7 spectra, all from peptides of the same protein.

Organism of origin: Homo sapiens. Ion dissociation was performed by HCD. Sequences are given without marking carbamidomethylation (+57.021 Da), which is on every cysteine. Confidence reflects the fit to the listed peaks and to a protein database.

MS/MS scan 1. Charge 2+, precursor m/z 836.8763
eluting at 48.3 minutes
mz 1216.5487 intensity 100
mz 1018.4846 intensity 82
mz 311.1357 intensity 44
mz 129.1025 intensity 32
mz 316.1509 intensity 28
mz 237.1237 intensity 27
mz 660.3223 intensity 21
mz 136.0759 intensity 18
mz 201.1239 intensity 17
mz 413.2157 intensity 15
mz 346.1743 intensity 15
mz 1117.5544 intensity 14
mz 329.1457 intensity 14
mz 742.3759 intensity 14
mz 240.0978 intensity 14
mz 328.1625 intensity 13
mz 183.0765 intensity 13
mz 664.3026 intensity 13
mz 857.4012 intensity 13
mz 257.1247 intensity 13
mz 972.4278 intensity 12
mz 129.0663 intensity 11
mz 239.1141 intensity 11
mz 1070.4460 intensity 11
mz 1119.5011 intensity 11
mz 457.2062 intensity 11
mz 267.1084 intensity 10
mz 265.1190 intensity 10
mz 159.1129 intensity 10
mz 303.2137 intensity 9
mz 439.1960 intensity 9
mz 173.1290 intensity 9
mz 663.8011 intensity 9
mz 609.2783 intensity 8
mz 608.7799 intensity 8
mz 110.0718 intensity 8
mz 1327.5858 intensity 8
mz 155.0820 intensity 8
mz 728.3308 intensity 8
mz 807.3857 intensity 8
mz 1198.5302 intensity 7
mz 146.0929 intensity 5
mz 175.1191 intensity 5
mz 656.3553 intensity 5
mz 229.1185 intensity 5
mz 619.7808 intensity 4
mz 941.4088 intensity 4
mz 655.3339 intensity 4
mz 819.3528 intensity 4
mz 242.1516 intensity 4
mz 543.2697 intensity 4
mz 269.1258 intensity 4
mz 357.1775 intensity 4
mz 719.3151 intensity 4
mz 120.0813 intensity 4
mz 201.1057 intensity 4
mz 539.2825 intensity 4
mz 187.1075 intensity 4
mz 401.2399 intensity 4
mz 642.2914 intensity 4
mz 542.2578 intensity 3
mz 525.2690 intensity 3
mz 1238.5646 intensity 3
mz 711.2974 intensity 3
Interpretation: EAQQPFDDSLEHEK
Assignment confidence: 99%
Peaks accounted for: 413.2157: y3, 542.2578: y4, 655.3339: y5, 742.3759: y6, 857.4012: y7, 972.4278: y8, 1119.5011: y9, 1216.5487: y10, 608.7799: y10++, 329.1457: b3, 457.2062: b4, 129.1025: y1-H2O, 1198.5302: y10-H2O, 1327.5858: y11-NH3, 663.8011: y11-H2O++, 664.3026: y11-NH3++, 728.3308: y12-NH3++, 183.0765: b2-H2O, 311.1357: b3-H2O, 439.1960: b4-H2O, 173.1290: int(SL-CO), 201.1239: int(SL), 239.1141: int(EH-CO), 257.1247: int(QQ), 267.1084: int(EH), 316.1509: int(DSL), 328.1625: int(AQQ), 110.0718: immonium H, 120.0813: immonium F, 609.2783: y10++ 13C

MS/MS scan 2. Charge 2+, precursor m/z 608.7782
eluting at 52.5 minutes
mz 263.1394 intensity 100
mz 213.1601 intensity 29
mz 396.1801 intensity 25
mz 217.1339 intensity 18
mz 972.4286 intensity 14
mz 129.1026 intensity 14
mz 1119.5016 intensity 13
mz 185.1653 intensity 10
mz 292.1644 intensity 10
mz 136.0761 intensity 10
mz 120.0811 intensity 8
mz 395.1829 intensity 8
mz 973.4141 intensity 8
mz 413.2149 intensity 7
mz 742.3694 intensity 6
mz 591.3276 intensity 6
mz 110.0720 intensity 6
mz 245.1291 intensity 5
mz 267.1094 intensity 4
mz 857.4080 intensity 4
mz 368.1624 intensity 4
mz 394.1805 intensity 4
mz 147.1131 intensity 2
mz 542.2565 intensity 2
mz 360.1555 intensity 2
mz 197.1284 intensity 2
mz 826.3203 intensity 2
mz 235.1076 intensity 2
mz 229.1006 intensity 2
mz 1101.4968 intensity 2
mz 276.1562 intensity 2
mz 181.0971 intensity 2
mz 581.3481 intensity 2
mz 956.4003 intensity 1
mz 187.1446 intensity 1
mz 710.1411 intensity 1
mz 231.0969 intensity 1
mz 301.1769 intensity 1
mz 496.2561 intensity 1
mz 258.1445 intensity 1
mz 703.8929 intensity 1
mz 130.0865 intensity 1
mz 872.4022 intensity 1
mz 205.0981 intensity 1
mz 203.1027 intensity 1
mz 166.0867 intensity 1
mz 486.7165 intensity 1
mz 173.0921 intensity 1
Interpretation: PFDDSLEHEK
Assignment confidence: 99%
Peaks accounted for: 147.1131: y1, 276.1562: y2, 413.2149: y3, 542.2565: y4, 742.3694: y6, 857.4080: y7, 972.4286: y8, 486.7165: y8++, 1119.5016: y9, 245.1291: b2, 360.1555: b3, 129.1026: y1-H2O, 130.0865: y1-NH3, 258.1445: y2-H2O, 1101.4968: y9-H2O, 217.1339: a2, 110.0720: immonium H, 120.0811: immonium F

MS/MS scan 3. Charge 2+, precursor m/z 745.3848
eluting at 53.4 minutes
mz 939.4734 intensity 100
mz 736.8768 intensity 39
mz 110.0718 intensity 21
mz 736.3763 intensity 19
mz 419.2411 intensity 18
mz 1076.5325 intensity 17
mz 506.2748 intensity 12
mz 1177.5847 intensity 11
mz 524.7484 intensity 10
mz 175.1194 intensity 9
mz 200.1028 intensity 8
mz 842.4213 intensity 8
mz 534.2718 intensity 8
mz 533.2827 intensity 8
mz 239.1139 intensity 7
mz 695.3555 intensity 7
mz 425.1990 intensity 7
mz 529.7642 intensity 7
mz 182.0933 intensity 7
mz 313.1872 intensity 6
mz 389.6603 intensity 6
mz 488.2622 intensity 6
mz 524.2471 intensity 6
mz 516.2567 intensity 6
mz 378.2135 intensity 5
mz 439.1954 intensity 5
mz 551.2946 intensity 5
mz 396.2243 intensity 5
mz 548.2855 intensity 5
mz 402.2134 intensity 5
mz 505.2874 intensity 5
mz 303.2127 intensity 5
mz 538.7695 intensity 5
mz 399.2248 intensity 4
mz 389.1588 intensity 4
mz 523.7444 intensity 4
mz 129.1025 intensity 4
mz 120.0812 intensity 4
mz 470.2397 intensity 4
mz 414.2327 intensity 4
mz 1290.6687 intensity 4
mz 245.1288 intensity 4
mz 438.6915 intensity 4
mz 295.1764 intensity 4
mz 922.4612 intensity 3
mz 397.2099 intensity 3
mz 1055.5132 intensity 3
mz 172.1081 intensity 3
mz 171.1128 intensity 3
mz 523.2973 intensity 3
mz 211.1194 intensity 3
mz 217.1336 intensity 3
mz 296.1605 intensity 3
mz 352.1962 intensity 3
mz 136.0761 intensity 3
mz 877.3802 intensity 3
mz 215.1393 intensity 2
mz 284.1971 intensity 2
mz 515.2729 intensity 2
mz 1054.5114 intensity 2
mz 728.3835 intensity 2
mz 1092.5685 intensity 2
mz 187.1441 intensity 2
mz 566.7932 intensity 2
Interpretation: QALTHPFFEPFR
Assignment confidence: 99%
Peaks accounted for: 175.1194: y1, 419.2411: y3, 548.2855: y4, 695.3555: y5, 842.4213: y6, 939.4734: y7, 470.2397: y7++, 1076.5325: y8, 538.7695: y8++, 1177.5847: y9, 1290.6687: y10, 200.1028: b2, 313.1872: b3, 414.2327: b4, 551.2946: b5, 402.2134: y3-NH3, 529.7642: y8-H2O++, 182.0933: b2-H2O, 295.1764: b3-H2O, 296.1605: b3-NH3, 396.2243: b4-H2O, 397.2099: b4-NH3, 533.2827: b5-H2O, 534.2718: b5-NH3, 172.1081: a2, 523.2973: a5, 736.3763: prec-H2O++, 736.8768: prec-NH3++, 187.1441: int(LT-CO), 211.1194: int(TH-CO), 215.1393: int(LT), 217.1336: int(PF-CO), 239.1139: int(TH), 245.1288: int(PF), 352.1962: int(LTH), 110.0718: immonium H, 120.0812: immonium F

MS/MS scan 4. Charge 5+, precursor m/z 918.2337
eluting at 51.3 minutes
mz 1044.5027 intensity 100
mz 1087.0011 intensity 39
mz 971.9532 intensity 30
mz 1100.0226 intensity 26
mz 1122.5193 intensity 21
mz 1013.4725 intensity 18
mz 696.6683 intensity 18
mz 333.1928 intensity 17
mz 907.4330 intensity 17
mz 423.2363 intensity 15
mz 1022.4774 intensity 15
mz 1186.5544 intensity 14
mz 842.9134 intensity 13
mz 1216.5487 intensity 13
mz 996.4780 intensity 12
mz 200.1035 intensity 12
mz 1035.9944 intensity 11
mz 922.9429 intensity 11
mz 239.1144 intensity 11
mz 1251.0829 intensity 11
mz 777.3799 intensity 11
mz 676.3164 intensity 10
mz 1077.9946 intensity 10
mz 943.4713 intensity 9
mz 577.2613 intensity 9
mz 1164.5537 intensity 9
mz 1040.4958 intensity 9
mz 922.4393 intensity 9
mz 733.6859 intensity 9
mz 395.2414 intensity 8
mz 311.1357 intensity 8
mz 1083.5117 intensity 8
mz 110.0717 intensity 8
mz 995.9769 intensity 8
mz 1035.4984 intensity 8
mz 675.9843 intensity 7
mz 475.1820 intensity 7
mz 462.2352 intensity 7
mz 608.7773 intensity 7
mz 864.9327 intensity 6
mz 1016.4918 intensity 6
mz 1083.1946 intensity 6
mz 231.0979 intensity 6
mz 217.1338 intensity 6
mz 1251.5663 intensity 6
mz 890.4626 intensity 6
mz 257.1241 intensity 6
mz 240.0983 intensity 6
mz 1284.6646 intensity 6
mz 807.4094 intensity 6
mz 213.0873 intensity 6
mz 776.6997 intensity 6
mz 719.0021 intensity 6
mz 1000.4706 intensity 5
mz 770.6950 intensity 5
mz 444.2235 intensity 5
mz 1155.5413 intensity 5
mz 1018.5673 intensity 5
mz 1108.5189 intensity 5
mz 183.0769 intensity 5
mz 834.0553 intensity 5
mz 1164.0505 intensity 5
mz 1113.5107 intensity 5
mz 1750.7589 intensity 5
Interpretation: ALTHPFFEPFRDPEEETEAQQPFDDSLEHEKLTVDEWK
Assignment confidence: 99%
Peaks accounted for: 333.1928: y2, 462.2352: y3, 577.2613: y4, 777.3799: y6, 890.4626: y7, 1018.5673: y8, 1284.6646: y10, 807.4094: y13++, 864.9327: y14++, 922.4393: y15++, 995.9769: y16++, 1044.5027: y17++, 696.6683: y17+++, 423.2363: b4, 943.4713: b8, 842.9134: b14++, 907.4330: b15++, 971.9532: b16++, 1022.4774: b17++, 1087.0011: b18++, 1122.5193: b19++, 1186.5544: b20++, 834.0553: b21+++, 444.2235: y3-H2O, 1035.4984: y17-H2O++, 1035.9944: y17-NH3++, 1100.0226: y18-NH3++, 1164.0505: y19-NH3++, 1013.4725: b17-H2O++, 1077.9946: b18-H2O++, 1113.5107: b19-H2O++, 395.2414: a4, 200.1035: int(AQ), 213.0873: int(DP), 231.0979: int(ET), 239.1144: int(TH), 257.1241: int(QQ), 475.1820: int(PFDD), 110.0717: immonium H, 922.9429: y15++ 13C, 996.4780: y16++ 13C, 1164.5537: y19-NH3++ 13C

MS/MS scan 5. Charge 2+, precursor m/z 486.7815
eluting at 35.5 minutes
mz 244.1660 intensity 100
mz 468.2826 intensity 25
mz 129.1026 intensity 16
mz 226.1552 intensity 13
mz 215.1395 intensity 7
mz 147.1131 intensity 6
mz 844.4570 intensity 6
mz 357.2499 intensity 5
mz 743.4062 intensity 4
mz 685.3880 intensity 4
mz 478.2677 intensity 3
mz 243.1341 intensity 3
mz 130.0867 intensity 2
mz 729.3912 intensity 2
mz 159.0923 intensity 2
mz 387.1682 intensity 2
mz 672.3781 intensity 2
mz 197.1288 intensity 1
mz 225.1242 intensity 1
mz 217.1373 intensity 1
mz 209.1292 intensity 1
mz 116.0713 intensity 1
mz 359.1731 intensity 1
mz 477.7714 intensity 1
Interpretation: KTAWELPK
Assignment confidence: 99%
Peaks accounted for: 147.1131: y1, 244.1660: y2, 357.2499: y3, 672.3781: y5, 743.4062: y6, 844.4570: y7, 729.3912: b6, 129.1026: y1-H2O, 130.0867: y1-NH3, 226.1552: y2-H2O, 468.2826: y4-H2O, 477.7714: prec-H2O++, 478.2677: prec-NH3++, 215.1395: int(EL-CO), 225.1242: int(EL-H2O), 243.1341: int(EL), 359.1731: int(TAW), 387.1682: int(AWE), 159.0923: immonium W

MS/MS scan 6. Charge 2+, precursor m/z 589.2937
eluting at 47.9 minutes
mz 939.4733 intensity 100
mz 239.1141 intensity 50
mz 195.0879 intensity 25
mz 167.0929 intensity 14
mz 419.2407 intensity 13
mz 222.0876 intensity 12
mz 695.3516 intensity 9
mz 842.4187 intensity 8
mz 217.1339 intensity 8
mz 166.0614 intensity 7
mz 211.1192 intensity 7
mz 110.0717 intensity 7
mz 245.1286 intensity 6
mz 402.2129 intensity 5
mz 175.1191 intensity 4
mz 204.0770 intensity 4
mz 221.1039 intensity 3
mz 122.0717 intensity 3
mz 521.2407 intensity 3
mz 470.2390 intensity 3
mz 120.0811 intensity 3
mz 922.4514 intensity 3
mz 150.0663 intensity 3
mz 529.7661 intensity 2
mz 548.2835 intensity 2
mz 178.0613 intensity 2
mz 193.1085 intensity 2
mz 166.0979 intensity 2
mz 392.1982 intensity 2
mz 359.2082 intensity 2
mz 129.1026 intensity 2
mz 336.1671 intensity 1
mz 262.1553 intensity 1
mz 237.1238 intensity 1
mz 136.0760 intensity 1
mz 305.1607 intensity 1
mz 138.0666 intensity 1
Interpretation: THPFFEPFR
Assignment confidence: 99%
Peaks accounted for: 175.1191: y1, 419.2407: y3, 548.2835: y4, 695.3516: y5, 842.4187: y6, 939.4733: y7, 470.2390: y7++, 239.1141: b2, 336.1671: b3, 305.1607: y2-NH3, 402.2129: y3-NH3, 922.4514: y7-NH3, 529.7661: y8-H2O++, 221.1039: b2-H2O, 211.1192: a2, 217.1339: int(PF-CO), 245.1286: int(PF), 392.1982: int(PFF), 521.2407: int(PFFE), 110.0717: immonium H, 120.0811: immonium F

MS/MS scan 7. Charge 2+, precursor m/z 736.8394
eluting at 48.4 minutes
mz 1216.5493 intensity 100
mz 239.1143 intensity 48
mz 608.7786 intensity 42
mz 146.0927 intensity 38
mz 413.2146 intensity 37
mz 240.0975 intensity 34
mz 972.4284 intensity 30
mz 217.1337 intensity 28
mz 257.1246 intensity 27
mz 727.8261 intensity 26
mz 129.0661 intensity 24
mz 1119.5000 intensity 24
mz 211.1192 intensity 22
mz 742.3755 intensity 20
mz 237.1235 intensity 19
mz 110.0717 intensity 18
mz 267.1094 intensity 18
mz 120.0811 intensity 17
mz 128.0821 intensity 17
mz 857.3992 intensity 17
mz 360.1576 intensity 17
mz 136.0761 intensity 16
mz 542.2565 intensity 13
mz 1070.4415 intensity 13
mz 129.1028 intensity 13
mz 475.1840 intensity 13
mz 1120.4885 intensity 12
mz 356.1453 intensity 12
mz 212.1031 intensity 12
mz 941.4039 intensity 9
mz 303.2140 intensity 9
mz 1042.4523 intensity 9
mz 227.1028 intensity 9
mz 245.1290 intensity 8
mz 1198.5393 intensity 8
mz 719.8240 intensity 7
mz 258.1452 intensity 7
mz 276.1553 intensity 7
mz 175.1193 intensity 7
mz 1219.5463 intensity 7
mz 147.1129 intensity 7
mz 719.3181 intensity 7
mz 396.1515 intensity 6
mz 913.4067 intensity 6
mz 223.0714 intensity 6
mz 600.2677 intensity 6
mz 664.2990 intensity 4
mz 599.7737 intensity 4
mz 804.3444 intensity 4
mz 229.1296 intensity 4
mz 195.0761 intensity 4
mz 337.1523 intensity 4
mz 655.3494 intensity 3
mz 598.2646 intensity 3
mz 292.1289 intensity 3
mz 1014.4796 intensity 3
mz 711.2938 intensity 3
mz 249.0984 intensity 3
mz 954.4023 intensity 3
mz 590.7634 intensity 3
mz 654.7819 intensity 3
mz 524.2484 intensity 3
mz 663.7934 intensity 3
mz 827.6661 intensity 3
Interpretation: QQPFDDSLEHEK
Assignment confidence: 99%
Peaks accounted for: 147.1129: y1, 276.1553: y2, 413.2146: y3, 542.2565: y4, 742.3755: y6, 857.3992: y7, 972.4284: y8, 1119.5000: y9, 1216.5493: y10, 608.7786: y10++, 257.1246: b2, 129.1028: y1-H2O, 258.1452: y2-H2O, 524.2484: y4-H2O, 1198.5393: y10-H2O, 599.7737: y10-H2O++, 600.2677: y10-NH3++, 664.2990: y11-NH3++, 239.1143: b2-H2O, 240.0975: b2-NH3, 337.1523: b3-NH3, 598.2646: b5-H2O, 913.4067: b8-H2O, 1042.4523: b9-H2O, 654.7819: b11-H2O++, 229.1296: a2, 727.8261: prec-H2O++, 217.1337: int(PF-CO), 245.1290: int(PF), 249.0984: int(EH-H2O), 267.1094: int(EH), 360.1576: int(PFD), 396.1515: int(EHE), 475.1840: int(PFDD), 110.0717: immonium H, 120.0811: immonium F

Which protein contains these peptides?
Mitogen-activated protein kinase 13 (MAPK13, O15264).

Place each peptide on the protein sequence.
KTAWELPK (16-23), QALTHPFFEPFR (301-312), ALTHPFFEPFRDPEEETEAQQPFDDSLEHEKLTVDEWK (302-339), THPFFEPFR (304-312), EAQQPFDDSLEHEK (319-332), QQPFDDSLEHEK (321-332), PFDDSLEHEK (323-332).

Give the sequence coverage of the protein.
The protein has 365 residues and they cover 47 of them (13%).